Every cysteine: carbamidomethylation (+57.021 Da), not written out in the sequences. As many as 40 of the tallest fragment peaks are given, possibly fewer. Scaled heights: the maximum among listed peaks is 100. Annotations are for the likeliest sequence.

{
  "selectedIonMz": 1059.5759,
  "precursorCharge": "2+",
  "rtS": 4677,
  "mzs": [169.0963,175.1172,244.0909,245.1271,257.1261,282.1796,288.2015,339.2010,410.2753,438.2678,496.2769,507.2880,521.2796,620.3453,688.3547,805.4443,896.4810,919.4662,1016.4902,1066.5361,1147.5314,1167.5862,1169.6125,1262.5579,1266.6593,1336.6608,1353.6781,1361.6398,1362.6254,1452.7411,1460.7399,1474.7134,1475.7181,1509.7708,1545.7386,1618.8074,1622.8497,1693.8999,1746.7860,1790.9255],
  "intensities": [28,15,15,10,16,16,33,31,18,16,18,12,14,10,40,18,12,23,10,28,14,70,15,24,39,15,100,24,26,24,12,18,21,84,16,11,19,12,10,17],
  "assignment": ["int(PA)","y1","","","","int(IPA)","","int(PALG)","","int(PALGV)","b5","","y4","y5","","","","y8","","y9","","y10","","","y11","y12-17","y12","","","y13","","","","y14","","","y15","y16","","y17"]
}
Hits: {"VDIPALGVSVTFNGQVFQAR": "90%"}
PTMs: none
Formula: C96H152N26O28
Calculated monoisotopic mass: 2117.1269 Da
Precursor error: +4.9 ppm
Intensity explained: 61%
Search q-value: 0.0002
Protein: Mucin-5B (MUC5B, Q9HC84)
Location: 5188-5207
Observed mass: 2117.137 Da

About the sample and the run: Sampled organism(s): Homo sapiens. Sample details: material: saliva. Proteins were subjected to digestion with trypsin. MS2 spectra: HCD, acquired on Q Exactive.